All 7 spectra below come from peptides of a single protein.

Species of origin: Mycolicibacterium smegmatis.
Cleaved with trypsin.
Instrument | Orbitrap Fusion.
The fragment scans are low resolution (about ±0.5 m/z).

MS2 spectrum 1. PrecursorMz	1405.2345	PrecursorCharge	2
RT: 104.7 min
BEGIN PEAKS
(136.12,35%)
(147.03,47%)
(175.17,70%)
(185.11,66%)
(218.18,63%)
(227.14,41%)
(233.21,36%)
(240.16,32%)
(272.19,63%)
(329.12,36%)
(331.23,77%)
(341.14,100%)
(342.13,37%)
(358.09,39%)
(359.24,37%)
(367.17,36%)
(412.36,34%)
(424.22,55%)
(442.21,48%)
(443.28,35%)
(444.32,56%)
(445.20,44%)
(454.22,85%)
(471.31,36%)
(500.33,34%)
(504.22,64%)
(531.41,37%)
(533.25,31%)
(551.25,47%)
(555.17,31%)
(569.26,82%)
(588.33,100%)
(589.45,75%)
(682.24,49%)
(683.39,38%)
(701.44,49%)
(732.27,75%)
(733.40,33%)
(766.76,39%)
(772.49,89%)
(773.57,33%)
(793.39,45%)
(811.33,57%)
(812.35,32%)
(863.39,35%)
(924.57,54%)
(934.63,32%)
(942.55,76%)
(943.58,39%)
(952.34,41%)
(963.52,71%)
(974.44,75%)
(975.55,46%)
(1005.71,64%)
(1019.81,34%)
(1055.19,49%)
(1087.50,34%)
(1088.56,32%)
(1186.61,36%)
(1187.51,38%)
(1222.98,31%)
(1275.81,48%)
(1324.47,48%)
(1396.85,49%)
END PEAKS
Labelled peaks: 147.03 y1 +K | 218.18 y2 +A | 331.23 y3 +L | 444.32 y4 +L | 531.41 y5 +S | 588.33 y6 +G | 701.44 y7 +L | 772.49 y8 +A | 942.55 y10 +GI | 504.22 b5 | 732.27 b7 +LD | 974.44 b9 +LE | 1087.50 b10 +I | 1186.61 b11 +V | 233.21 a2 | 733.40 b7 M+1 | 773.57 y8 M+1 | 943.58 y10 M+1 | 975.55 b9 M+1
Best match: YPGGELDLEIVHATEGADGIALGSLLAK
Certainty: 98%

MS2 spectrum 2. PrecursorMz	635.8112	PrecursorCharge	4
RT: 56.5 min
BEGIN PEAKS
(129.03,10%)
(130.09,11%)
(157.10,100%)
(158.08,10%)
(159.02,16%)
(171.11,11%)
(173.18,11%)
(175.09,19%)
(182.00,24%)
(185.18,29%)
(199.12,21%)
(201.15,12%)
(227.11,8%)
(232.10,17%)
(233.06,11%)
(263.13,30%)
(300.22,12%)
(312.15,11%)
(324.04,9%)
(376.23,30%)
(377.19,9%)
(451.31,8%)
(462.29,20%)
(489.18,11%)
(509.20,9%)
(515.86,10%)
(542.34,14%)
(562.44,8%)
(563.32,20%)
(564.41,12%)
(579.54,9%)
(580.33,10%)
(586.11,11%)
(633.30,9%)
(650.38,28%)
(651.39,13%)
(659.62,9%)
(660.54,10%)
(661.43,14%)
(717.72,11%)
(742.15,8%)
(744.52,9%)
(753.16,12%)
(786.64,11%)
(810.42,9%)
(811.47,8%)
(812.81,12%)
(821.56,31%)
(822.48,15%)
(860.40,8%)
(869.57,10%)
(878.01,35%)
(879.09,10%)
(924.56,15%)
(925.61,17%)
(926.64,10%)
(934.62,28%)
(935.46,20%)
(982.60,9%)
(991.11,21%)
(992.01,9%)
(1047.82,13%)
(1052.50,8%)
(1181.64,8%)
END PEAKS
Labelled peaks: 175.09 y1 +R | 462.29 y4 +STV | 563.32 y5 +T | 650.38 y6 +S | 810.42 y7 +C[+57.0215] | 924.56 y8 +N | 1052.50 y9 +Q | 1181.64 y10 +E | 753.16 y13++ +ADH | 821.56 y14++ +H | 878.01 y15++ +L | 934.62 y16++ +I | 991.11 y17++ +L | 1047.82 y18++ +L | 185.18 b2 +AL | 300.22 b3 +D | 633.30 y6-NH3 | 925.61 y16-H2O++ | 542.34 b5-H2O | 157.10 y1-H2O or a2 | 651.39 y6 M+1
Best match: ALDM[+15.9949]LLILHADHEQNC[+57.0215]STSTVR
Certainty: 99%

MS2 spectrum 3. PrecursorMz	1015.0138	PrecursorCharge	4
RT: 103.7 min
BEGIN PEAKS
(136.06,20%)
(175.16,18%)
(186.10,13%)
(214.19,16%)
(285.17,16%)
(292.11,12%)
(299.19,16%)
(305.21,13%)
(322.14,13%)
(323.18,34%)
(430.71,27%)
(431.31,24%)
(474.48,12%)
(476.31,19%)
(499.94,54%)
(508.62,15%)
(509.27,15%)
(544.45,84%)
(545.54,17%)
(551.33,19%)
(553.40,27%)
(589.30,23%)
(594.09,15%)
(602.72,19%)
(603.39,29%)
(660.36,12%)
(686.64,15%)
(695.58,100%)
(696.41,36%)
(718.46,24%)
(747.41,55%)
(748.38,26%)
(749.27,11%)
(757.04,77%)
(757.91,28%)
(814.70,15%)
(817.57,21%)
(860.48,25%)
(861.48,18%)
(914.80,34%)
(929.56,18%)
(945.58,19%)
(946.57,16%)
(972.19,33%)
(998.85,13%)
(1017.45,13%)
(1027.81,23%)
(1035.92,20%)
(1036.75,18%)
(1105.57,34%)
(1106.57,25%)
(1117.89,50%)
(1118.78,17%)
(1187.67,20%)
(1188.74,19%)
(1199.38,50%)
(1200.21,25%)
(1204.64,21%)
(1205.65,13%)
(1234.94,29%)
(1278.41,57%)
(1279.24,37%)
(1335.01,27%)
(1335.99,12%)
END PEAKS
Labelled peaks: 175.16 y1 +R | 476.31 y4 +STI | 589.30 y5 +L | 718.46 y6 +E | 817.57 y7 +V | 945.58 y8 +Q | 1187.67 y10 +NK | 757.04 y13++ +PLD | 814.70 y14++ +D | 914.80 y16++ +SL | 972.19 y17++ +D | 1117.89 y19++ +YQ | 1199.38 y20++ +Y | 1234.94 y21++ +A | 1278.41 y22++ +S | 1335.01 y23++ +L | 186.10 b2 +NA | 323.18 b3 +H | 551.33 b5 +PM | 747.41 b7 +PV | 860.48 b8 +L | 430.71 b8++ | 474.48 b9++ +S | 1105.57 b11 +SA | 553.40 b11++ | 1204.64 b12 +V | 695.58 b14++ +NA | 305.21 b3-H2O | 929.56 b9-H2O | 1017.45 b10-NH3 | 136.06 immonium Y | 748.38 b7 M+1 | 861.48 b8 M+1 | 1106.57 b11 M+1 | 1188.74 y10 M+1 | 1205.65 b12 M+1
Best match: NAHPMPVLSSAVNALSAYYQDSLDPLDNKQVELSTIR
Certainty: 99%

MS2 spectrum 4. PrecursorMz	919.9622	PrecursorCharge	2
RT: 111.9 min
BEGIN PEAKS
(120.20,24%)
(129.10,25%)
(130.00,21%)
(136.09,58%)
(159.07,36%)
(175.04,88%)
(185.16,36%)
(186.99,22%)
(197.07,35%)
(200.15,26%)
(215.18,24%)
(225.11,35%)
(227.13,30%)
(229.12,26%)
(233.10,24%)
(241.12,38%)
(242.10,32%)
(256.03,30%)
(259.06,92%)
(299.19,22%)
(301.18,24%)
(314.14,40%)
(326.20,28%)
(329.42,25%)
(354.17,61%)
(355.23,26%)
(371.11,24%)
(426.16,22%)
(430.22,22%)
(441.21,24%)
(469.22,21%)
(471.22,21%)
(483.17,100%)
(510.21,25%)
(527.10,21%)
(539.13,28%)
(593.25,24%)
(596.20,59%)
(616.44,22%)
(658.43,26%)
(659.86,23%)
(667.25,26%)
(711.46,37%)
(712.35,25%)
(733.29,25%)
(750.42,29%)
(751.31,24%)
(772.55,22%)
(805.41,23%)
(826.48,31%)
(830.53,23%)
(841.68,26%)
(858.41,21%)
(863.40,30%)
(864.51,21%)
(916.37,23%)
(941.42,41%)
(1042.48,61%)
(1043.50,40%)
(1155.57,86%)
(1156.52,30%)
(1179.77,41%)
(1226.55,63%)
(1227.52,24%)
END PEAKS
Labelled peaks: 175.04 y1 +R | 711.46 y5 | 826.48 y6 +D | 941.42 y7 +D | 471.22 y7++ | 1042.48 y8 +T | 1155.57 y9 +L | 1226.55 y10 +A | 371.11 b3 +QLE | 225.11 b2-NH3 | 354.17 b3-NH3 | 483.17 b4-NH3 | 596.20 b5-NH3 | 667.25 b6-NH3 | 120.20 immonium F | 1043.50 y8 M+1 | 1156.52 y9 M+1 | 1227.52 y10 M+1
Best match: QLEEIALTDDFFIER
Certainty: 99%

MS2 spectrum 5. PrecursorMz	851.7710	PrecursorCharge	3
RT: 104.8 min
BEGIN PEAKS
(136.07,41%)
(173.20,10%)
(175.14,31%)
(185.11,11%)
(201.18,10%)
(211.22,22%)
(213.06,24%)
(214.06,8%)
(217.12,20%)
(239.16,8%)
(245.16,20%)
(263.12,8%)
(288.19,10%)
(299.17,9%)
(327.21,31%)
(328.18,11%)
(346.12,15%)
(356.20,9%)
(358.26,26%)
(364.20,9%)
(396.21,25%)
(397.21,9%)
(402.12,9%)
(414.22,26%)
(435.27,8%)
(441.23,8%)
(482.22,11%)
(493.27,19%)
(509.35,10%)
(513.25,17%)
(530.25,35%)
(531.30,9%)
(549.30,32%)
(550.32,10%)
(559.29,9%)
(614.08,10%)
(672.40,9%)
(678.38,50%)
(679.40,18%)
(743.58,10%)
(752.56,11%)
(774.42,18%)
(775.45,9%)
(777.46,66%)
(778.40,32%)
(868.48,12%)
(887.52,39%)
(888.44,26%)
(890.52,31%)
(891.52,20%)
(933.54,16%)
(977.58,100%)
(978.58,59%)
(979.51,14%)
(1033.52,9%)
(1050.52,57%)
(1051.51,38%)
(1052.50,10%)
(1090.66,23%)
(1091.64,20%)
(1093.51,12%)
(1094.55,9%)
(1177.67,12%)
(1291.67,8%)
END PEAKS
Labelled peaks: 175.14 y1 +R | 288.19 y2 +L | 435.27 y3 +F | 549.30 y4 +N | 678.38 y5 +E | 777.46 y6 +V | 890.52 y7 +L | 977.58 y8 +S | 1090.66 y9 +L | 1177.67 y10 +S | 1291.67 y11 +N | 752.56 y13++ +PD | 173.20 b3++ +KSE | 402.12 b4 +G | 530.25 b5 +Q | 774.42 b7 +PF | 887.52 b8 +L | 1050.52 b9 +Y | 743.58 y13-H2O++ | 327.21 b3-H2O | 513.25 b5-NH3 | 1033.52 b9-NH3 | 136.07 immonium Y | 550.32 y4 M+1 | 679.40 y5 M+1 | 775.45 b7 M+1 | 778.40 y6 M+1 | 888.44 b8 M+1 | 891.52 y7 M+1 | 978.58 y8 M+1 | 1051.51 b9 M+1 | 1091.64 y9 M+1
Best match: KSEGQPFLYPDNSLSLVENFLR
Certainty: 99%

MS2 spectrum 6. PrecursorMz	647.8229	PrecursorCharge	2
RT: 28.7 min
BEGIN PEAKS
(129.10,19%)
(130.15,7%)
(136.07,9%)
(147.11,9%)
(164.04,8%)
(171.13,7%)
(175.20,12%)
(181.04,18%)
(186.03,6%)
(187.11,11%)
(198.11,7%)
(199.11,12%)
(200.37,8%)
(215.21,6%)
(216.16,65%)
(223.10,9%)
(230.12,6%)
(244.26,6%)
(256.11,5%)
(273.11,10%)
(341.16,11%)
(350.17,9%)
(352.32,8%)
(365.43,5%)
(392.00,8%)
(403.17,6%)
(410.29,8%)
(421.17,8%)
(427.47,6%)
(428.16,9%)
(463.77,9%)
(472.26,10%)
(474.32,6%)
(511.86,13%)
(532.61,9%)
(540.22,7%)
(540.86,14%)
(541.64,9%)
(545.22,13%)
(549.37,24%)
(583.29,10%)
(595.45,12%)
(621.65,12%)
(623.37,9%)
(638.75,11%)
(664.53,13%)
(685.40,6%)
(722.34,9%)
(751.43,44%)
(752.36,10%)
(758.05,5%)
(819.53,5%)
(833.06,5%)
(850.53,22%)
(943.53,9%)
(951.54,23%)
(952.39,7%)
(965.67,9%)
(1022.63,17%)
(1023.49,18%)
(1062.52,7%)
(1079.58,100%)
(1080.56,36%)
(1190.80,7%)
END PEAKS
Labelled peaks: 147.11 y1 +K | 549.37 y4 +FVR | 664.53 y5 +D | 751.43 y6 +S | 850.53 y7 +V | 965.67 y8 +D | 1022.63 y9 +G | 511.86 y9++ | 1079.58 y10 +G | 540.22 y10++ | 216.16 b2 +SQ | 273.11 b3 +G | 129.10 y1-H2O | 474.32 y8-H2O++ | 1062.52 y10-NH3 | 595.45 y11-H2O++ | 198.11 b2-H2O | 199.11 b2-NH3 | 256.11 b3-NH3 | 428.16 b5-NH3 | 638.75 parent-H2O++ | 752.36 y6 M+1 | 1080.56 y10 M+1
Best match: SQGGDVSDFVRK
Certainty: 99%

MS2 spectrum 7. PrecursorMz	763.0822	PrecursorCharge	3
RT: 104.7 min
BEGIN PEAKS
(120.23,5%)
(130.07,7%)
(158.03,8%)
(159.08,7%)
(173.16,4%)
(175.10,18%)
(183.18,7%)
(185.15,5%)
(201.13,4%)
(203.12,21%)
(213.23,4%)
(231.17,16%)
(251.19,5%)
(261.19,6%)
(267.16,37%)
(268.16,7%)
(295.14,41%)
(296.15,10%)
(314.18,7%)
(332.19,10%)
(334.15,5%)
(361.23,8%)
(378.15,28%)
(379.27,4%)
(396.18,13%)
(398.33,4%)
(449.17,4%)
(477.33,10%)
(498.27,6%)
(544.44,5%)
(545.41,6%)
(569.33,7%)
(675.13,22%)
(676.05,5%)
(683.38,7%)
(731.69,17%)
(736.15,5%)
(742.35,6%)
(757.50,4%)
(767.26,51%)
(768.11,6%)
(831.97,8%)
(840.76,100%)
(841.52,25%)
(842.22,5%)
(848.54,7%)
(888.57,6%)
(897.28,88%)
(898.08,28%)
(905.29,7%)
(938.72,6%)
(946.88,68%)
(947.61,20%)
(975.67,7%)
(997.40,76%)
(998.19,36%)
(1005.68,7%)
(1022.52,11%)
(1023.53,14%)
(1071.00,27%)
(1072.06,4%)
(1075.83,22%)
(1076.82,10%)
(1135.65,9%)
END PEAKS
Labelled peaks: 175.10 y1 +R | 361.23 y2 +W | 498.27 y3 +H | 569.33 y4 +A | 1022.52 y8 | 1135.65 y9 +L | 675.13 y11++ +GR | 731.69 y12++ +L | 767.26 y13++ +A | 840.76 y14++ +F | 897.28 y15++ +L | 946.88 y16++ +V | 997.40 y17++ +T | 1071.00 y18++ +F | 295.14 b2 +M[+15.9949]F | 396.18 b3 +T | 158.03 y1-NH3 | 477.33 b4-H2O | 267.16 a2 | 378.15 b3-H2O or b6++
Best match: M[+15.9949]FTVLFALGRLPGWIAHWR
Certainty: 99%

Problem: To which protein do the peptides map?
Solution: Citrate synthase (gltA, A0R417).

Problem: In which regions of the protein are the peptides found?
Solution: YPGGELDLEIVHATEGADGIALGSLLAK (16-43), NAHPMPVLSSAVNALSAYYQDSLDPLDNKQVELSTIR (134-170), KSEGQPFLYPDNSLSLVENFLR (185-206), ALDMLLILHADHEQNCSTSTVR (225-246), SQGGDVSDFVRK (287-298), QLEEIALTDDFFIER (349-363), MFTVLFALGRLPGWIAHWR (386-404).

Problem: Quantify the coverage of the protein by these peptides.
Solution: covered=155; length=434 residues; coverage=36%